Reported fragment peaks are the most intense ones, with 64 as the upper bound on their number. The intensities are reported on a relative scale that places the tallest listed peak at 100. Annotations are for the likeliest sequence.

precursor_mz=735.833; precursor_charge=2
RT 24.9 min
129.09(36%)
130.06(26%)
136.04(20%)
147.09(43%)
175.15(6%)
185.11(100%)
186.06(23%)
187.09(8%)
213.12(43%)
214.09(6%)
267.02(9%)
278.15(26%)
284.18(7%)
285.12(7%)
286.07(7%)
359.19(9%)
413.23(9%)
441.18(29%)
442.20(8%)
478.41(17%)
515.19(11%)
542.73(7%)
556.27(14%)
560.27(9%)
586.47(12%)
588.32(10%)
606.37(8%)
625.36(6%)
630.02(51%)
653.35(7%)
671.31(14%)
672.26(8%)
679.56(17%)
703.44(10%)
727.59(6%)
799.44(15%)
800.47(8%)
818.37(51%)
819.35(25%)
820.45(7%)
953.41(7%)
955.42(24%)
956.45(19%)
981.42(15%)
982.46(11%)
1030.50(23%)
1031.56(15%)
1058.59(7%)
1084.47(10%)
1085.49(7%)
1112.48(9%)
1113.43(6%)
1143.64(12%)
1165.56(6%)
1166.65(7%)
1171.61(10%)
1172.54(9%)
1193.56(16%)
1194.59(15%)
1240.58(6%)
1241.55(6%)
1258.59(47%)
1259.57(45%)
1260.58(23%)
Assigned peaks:
129.09 → y1-H2O
136.04 → imm Y
147.09 → y1
185.11 → a2
213.12 → b2
278.15 → y2
359.19 → a4
441.18 → y3
442.20 → y3 isotope
478.41 → y7++
542.73 → y8++
556.27 → y4
586.47 → y9++
625.36 → a6
630.02 → y10++
653.35 → b6
671.31 → y5
679.56 → y11++
818.37 → y6
819.35 → y6 isotope
955.42 → y7
1030.50 → b9
1031.56 → b9 isotope
1084.47 → y8
1085.49 → y8 isotope
1165.56 → a10
1171.61 → y9
1193.56 → b10
1194.59 → b10 isotope
1240.58 → y10-H2O
1241.55 → y10-NH3
1258.59 → y10
1259.57 → y10 isotope
Rank 1: LVSSEHFDDYMK
Confidence: near certain
Mods: none
Matched intensity: 70%
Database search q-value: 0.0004

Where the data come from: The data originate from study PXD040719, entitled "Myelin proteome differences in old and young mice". This sample is of Mus musculus origin. Peptides were generated by digestion with trypsin. Spectra from Orbitrap Fusion Lumos, fragmentation method HCD. Fragment m/z values are accurate only to about 0.5.